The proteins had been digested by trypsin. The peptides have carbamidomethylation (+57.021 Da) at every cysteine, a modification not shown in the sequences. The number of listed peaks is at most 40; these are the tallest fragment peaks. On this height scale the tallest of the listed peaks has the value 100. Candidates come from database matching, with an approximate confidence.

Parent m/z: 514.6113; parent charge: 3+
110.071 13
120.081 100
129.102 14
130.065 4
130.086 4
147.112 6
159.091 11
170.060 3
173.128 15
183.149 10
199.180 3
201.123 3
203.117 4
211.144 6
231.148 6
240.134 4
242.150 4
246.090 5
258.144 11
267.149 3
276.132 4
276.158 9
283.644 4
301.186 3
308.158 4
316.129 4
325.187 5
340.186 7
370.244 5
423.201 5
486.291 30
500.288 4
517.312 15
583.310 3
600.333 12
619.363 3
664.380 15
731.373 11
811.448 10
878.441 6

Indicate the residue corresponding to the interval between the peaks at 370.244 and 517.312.
Gap: 147.068 | Match: phenylalanine (F) | Residue mass: 147.068

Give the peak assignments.
m/z 147.11: y1
m/z 276.16: y2
m/z 486.29: y4
m/z 600.33: y5
m/z 731.37: y6
m/z 878.44: y7
m/z 370.24: b3
m/z 517.31: b4
m/z 664.38: b5
m/z 811.45: b6
m/z 129.10: y1-H2O
m/z 130.09: y1-NH3
m/z 258.14: y2-H2O
m/z 583.31: y5-NH3
m/z 500.29: b4-NH3
m/z 183.15: internal-PI-CO
m/z 211.14: internal-PI
m/z 242.15: internal-LQ
m/z 246.09: internal-MN
m/z 276.13: internal-QF
m/z 325.19: internal-NPI
m/z 340.19: internal-PIE
m/z 423.20: internal-QFF
m/z 120.08: imm. F

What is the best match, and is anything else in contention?
KLQFFFMNPIEK
Probability correct: 0.99
Alternatives: n/a

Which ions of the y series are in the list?
y1, y2, y4, y5, y6 and y7.